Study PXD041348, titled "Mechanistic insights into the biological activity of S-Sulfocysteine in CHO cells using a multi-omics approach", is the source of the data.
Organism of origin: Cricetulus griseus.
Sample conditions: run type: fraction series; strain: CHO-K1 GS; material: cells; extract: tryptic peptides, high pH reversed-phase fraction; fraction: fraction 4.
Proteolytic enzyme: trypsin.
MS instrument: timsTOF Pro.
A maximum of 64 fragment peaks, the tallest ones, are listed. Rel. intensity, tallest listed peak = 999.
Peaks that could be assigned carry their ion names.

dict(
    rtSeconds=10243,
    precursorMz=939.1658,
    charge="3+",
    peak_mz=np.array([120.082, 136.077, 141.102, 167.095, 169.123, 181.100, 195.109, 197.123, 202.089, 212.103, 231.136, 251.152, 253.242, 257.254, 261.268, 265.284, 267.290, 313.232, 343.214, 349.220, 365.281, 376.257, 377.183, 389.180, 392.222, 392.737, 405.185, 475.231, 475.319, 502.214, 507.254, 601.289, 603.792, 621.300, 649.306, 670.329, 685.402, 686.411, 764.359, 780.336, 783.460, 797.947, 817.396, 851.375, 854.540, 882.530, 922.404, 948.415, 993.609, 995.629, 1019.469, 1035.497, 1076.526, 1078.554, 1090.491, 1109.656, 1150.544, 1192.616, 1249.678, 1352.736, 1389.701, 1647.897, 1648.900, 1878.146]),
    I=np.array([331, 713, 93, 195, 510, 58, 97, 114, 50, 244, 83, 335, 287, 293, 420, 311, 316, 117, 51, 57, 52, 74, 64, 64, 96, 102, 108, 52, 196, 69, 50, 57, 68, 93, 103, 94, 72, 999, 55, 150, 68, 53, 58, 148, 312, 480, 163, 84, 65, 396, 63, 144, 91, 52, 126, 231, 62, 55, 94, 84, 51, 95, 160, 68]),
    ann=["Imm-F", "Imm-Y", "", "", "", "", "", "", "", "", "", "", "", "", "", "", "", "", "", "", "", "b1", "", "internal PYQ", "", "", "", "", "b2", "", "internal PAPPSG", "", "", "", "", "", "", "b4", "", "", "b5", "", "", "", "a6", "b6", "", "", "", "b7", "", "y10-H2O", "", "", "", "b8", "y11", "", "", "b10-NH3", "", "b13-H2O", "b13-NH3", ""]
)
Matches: {"[TMTpro]-AVPNPVINPYQPAPPSGYFMAAIP": "90%"}
Modified residues: a TMTpro tag on the N-terminus; Formula: C127[13C]7H200N28[15N]2O34S; Calculated mass: 2814.4739 Da; Precursor error: +0.6 ppm; Measured neutral mass: 2814.476 Da; Order taken from the database: P3-N4, P9-A13, P14-P24